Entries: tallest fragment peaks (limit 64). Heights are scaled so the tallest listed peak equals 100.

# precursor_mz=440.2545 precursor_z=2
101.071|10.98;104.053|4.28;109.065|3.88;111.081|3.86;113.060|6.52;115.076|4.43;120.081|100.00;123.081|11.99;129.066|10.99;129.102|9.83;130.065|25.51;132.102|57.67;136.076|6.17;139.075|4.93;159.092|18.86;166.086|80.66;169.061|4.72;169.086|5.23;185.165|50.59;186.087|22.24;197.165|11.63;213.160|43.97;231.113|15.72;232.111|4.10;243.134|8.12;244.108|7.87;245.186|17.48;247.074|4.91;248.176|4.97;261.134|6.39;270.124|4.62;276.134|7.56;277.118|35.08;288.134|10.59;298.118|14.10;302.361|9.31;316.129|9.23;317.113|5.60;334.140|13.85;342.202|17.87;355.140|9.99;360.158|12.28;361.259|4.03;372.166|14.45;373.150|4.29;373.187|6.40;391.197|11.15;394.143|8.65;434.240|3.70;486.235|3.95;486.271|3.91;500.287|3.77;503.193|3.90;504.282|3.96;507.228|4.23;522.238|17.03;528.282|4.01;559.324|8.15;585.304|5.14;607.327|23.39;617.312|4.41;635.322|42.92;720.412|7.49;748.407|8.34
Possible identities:
1. KFDMILL	90%
Formula: C42H70N8O10S
Theoretical neutral mass: 878.4936 Da
Share of listed intensity explained: 36%
Termini: one end was not made by the enzyme
Residues the ladder does not order: K1-D3
Explained peaks:
101.071|10.98 [n/a];104.053|4.28 [M immonium];109.065|3.88 [n/a];111.081|3.86 [n/a];113.060|6.52 [n/a];115.076|4.43 [n/a];120.081|100.00 [F immonium];123.081|11.99 [n/a];129.066|10.99 [n/a];129.102|9.83 [n/a];130.065|25.51 [n/a];132.102|57.67 [y1+];136.076|6.17 [n/a];139.075|4.93 [n/a];159.092|18.86 [n/a];166.086|80.66 [n/a];169.061|4.72 [n/a];169.086|5.23 [n/a];185.165|50.59 [n/a];186.087|22.24 [n/a];197.165|11.63 [n/a];213.160|43.97 [n/a];231.113|15.72 [n/a];232.111|4.10 [n/a];243.134|8.12 [n/a];244.108|7.87 [n/a];245.186|17.48 [y2+];247.074|4.91 [n/a];248.176|4.97 [a2+];261.134|6.39 [n/a];270.124|4.62 [n/a];276.134|7.56 [n/a];277.118|35.08 [n/a];288.134|10.59 [n/a];298.118|14.10 [n/a];302.361|9.31 [n/a];316.129|9.23 [n/a];317.113|5.60 [n/a];334.140|13.85 [n/a];342.202|17.87 [n/a];355.140|9.99 [n/a];360.158|12.28 [DMI internal];361.259|4.03 [n/a];372.166|14.45 [n/a];373.150|4.29 [n/a];373.187|6.40 [b3-H2O+];391.197|11.15 [b3+];394.143|8.65 [FDM internal];434.240|3.70 [n/a];486.235|3.95 [n/a];486.271|3.91 [n/a];500.287|3.77 [n/a];503.193|3.90 [n/a];504.282|3.96 [n/a];507.228|4.23 [FDMI internal];522.238|17.03 [b4+];528.282|4.01 [n/a];559.324|8.15 [n/a];585.304|5.14 [n/a];607.327|23.39 [a5+];617.312|4.41 [b5-H2O+];635.322|42.92 [b5+];720.412|7.49 [a6+];748.407|8.34 [b6+]

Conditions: This one is from Legionella pneumophila. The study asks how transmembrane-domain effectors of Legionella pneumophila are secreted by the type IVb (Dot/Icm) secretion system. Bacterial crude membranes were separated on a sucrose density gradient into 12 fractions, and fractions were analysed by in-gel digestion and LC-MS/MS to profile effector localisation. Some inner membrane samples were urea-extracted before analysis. Digested with trypsin. Instrument: Q Exactive; fragmentation: HCD.